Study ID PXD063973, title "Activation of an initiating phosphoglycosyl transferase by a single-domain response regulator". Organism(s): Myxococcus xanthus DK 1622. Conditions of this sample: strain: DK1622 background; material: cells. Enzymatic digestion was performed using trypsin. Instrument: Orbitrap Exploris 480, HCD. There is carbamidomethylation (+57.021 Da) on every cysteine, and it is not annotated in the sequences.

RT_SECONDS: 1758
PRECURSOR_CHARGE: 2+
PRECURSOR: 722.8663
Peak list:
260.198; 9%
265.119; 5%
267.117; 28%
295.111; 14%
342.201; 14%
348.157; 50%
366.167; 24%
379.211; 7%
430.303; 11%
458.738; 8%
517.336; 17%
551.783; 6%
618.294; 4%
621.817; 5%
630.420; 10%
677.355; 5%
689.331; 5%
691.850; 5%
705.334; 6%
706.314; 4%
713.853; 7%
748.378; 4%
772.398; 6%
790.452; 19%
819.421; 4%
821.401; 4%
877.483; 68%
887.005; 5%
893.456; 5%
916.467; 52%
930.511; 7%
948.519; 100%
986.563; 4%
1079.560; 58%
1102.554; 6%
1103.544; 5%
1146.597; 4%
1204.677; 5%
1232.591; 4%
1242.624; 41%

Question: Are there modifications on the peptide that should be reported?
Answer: No, none.

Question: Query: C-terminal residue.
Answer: Lysine, K.

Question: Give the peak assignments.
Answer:
y(9)+	948.519
y(8)+	877.483
y(10)+	1079.560
b(3)-H2O+	348.157
y(11)+	1242.624
internal YM-CO	267.117
b(3)+	366.167
y(7)+	790.452
y(5)+	517.336
internal YM	295.111
y(4)+	430.303
y(6)+	630.420
y(2)+	260.198
parent-H2O++	713.853
y(9)-H2O+	930.511
y(11)++	621.817
internal TY	265.119

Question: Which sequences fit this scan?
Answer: TTYMASCISGLIK (0.90)

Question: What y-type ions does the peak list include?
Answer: y2, y4, y5, y6, y7, y8, y9, y10 and y11.

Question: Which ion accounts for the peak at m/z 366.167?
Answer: m/z 366.167 = b(3)+; the first 3 residues (TTY), charge 1+.